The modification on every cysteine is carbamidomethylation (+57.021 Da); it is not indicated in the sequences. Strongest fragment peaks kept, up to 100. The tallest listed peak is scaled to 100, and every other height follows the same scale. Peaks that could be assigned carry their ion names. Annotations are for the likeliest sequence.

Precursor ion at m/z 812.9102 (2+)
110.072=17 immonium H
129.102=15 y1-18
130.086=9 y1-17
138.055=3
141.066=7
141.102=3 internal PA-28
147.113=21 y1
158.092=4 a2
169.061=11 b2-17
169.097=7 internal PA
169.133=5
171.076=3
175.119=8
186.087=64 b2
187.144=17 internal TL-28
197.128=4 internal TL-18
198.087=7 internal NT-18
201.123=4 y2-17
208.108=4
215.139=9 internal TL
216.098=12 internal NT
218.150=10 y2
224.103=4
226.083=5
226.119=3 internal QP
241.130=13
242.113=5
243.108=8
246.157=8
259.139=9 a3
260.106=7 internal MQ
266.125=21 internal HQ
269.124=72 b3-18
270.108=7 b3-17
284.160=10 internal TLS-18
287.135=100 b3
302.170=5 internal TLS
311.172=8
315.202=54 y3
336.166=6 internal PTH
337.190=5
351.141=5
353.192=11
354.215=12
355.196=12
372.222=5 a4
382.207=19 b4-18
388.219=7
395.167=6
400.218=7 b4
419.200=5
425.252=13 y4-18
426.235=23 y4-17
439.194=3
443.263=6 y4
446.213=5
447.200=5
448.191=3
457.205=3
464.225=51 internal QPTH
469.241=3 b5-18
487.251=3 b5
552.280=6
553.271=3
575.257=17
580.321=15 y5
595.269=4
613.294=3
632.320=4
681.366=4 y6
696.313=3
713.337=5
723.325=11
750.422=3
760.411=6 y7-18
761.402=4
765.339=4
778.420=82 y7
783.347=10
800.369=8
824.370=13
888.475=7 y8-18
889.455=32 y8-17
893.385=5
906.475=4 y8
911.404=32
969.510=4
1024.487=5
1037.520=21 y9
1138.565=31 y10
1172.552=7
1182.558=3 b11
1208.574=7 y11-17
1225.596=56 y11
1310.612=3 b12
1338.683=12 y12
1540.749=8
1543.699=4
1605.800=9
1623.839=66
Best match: ANTLSTMQPTHQPAK
How sure: very high, 99%
PTMs: none | Elemental formula: C68H113N21O23S | Calculated mass: 1623.8039 Da | Precursor mass error: +1.2 ppm | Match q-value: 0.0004 | Organism: Spodoptera frugiperda | Precursor neutral mass: 1623.806 Da | Residues the ladder does not order: A1-N2

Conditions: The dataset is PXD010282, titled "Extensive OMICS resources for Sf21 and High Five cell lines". Species in the dataset: Spodoptera frugiperda and Trichoplusia ni. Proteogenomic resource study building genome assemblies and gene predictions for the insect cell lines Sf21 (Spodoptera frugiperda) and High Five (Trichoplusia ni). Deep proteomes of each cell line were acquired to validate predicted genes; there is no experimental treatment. Sample details: strain: Sf21; material: cells; extract: tryptic peptides, high pH reversed-phase prefractionated; method: MaxQuant Andromeda peak list, HCD FTMS. The protease used was trypsin. Multiply charged fragments may be listed at their singly charged m/z, since the data were charge-deconvoluted.